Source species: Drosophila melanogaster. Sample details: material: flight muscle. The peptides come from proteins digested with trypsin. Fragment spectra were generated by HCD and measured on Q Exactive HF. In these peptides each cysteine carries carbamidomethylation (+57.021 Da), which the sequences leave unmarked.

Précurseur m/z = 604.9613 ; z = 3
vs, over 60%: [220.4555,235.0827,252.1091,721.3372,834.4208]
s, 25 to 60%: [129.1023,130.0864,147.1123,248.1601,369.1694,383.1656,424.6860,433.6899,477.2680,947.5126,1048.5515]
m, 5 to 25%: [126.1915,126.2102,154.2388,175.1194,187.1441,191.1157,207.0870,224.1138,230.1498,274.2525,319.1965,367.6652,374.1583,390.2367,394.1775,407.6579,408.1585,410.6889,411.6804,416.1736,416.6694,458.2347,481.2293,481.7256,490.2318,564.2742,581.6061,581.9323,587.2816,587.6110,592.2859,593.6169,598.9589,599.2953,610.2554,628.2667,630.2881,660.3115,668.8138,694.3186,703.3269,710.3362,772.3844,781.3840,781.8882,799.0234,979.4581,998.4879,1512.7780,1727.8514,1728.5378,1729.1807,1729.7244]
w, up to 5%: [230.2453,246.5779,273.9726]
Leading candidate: NHSSTTHTILEDSAATK (secure, 99%)
Molecular formula: C74H121N23O30
Intensity explained: 68%
Backbone bonds with an ion: 12 of 16
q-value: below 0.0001
Order not shown by the fragments: N1-H2, S3-T6
Ions assigned: 147.1123 y1, 248.1601 y2, 319.1965 y3, 390.2367 y4, 477.2680 y5, 592.2859 y6, 721.3372 y7, 834.4208 y8, 947.5126 y9, 1048.5515 y10, 781.3840 y15++, 252.1091 b2, 628.2667 b6, 383.1656 b7++, 433.6899 b8++, 979.4581 b9, 490.2318 b9++, 668.8138 b12++, 129.1023 y1-H2O, 130.0864 y1-NH3, 230.1498 y2-H2O, 703.3269 y7-H2O, 772.3844 y15-H2O++, 235.0827 b2-NH3, 408.1585 b4-H2O, 610.2554 b6-H2O, 374.1583 b7-H2O++, 424.6860 b8-H2O++, 481.2293 b9-H2O++, 481.7256 b9-NH3++, 224.1138 a2, 598.9589 prec-H2O+++, 599.2953 prec-H2O+++ M+1